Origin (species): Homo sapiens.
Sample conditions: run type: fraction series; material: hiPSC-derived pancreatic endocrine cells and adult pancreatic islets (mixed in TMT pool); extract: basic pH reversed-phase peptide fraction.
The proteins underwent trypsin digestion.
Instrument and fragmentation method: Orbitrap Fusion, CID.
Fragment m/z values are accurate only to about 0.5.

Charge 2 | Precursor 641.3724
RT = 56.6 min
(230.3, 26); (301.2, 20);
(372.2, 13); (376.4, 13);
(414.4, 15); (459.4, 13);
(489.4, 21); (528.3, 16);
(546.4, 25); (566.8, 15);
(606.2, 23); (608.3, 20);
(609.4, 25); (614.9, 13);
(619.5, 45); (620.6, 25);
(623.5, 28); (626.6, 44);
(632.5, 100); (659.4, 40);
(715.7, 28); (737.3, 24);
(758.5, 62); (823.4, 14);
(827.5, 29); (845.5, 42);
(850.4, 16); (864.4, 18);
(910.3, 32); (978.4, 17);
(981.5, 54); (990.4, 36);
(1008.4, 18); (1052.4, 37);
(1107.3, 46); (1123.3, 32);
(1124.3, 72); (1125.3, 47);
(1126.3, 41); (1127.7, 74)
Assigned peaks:
  301.2 b1
  372.2 b2
  459.4 b3
  528.3 b4-H2O
  546.4 b4
  606.2 y5-NH3
  623.5 y5
  632.5 precursor-H2O^2
  659.4 b5
  758.5 b6
  823.4 y7
  827.5 b7-H2O
  845.5 b7
  910.3 y8
  981.5 y9
  1008.4 b8
Matches:
- (tmt)-AASSLVSYVR [99%]
Mods: a TMT 6/10/11-plex tag on the N-terminus; Molecular formula: C54[13C]4H97N14[15N]O17; Calculated monoisotopic mass: 1280.7291 Da; Precursor error: +0.9 ppm; Explained intensity: 41%; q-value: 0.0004; Protein match: Protein FAM234B (FAM234B, A2RU67); Neutral mass: 1280.730 Da; Stretches of unproven order: V9-R10